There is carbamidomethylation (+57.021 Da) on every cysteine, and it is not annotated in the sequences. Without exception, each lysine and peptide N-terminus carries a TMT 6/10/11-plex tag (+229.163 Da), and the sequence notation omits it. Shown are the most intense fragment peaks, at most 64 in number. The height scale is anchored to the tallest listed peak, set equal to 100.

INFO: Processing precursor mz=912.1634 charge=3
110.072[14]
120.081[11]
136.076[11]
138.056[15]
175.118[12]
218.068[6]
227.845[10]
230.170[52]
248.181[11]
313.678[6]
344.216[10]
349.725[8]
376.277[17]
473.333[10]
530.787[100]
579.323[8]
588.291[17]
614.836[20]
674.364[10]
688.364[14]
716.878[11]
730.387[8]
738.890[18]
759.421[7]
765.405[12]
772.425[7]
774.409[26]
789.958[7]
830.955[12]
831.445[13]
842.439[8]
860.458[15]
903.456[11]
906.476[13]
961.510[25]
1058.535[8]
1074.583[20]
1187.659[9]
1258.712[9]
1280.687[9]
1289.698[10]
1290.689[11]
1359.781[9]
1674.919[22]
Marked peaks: 175.118 [y1+ +R], 759.421 [y6+], 860.458 [y7+ +T], 961.510 [y8+ +T], 1074.583 [y9+ +L], 1187.659 [y10+ +L], 1258.712 [y11+ +A], 1359.781 [y12+ +T], 1674.919 [y15+ +PAF], 344.216 [b1+ +N], 588.291 [b3+ +ED], 530.787 [b5++ +KD], 579.323 [b6++ +P], 614.836 [b7++ +A], 688.364 [b8++ +F], 738.890 [b9++ +T], 774.409 [b10++ +A], 830.955 [b11++ +L], 1280.687 [b19++], 842.439 [y7-H2O+], 730.387 [b9-NH3++], 765.405 [b10-H2O++], 906.476 [parent-NH3+++], 120.081 [immonium F], 230.170 [cleaved tag]
Putative peptide: NEDKDPAFTALLTTQTQVQR
Match confidence: confident
Could also be: none found
Calculated mass: 2733.4703 Da
Precursor error: -0.7 ppm
Bonds covered: 13 of 19

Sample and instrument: The biological source of the sample is Homo sapiens. The sample: material: vitreous humor. The proteins had been digested by trypsin. Instrument = Orbitrap Exploris 480; fragmentation = HCD.